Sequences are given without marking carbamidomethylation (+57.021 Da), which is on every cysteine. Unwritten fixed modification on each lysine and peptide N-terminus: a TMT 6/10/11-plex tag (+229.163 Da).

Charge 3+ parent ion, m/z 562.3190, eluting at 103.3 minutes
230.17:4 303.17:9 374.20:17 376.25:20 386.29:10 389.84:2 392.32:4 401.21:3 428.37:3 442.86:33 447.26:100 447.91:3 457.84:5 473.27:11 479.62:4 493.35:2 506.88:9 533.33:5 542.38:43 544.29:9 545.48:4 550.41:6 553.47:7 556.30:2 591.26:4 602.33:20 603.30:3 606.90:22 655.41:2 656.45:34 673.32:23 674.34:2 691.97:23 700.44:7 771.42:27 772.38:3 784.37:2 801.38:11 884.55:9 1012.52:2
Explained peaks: 303.17 = y2, 374.20 = y3, 386.29 = b5++, 392.32 = y7-H2O++, 401.21 = y7++, 442.86 = b6++, 457.84 = y8++, 473.27 = y4, 493.35 = y9++, 506.88 = b7++, 533.33 = b8-H2O++, 542.38 = b8++, 602.33 = y5, 603.30 = y5 iso1, 606.90 = b9++, 656.45 = b10++, 673.32 = y6, 674.34 = y6 iso1, 691.97 = b11++, 700.44 = b4, 771.42 = b5, 772.38 = b5 iso1, 784.37 = y7-NH3, 801.38 = y7, 884.55 = b6, 1012.52 = b7
Call: EEVLALQAEVAQR, confident, 99%
Mods: only the fixed ones | Molecular formula: C70[13C]4H126N19[15N]O24 | Theoretical neutral mass: 1683.9358 Da | Precursor neutral mass: 1683.935 Da | Residues whose order the peaks leave open: E1-L4, Q12-R13

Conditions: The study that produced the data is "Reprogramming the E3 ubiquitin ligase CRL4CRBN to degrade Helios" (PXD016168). The sample material stems from Homo sapiens. Sample conditions: run type: fraction series; strain: Jurkat; material: cells; health: T-cell acute lymphoblastic leukemia cell line; time: 4 hours; tmt channels: vehicle (DMSO) x3, ALV1 1 µM, ALV2 1 µM; fraction: 5. Protein digestion was performed with trypsin. Spectra from Orbitrap Fusion Lumos, fragmentation method CID. The fragment scans are low resolution (about ±0.5 m/z).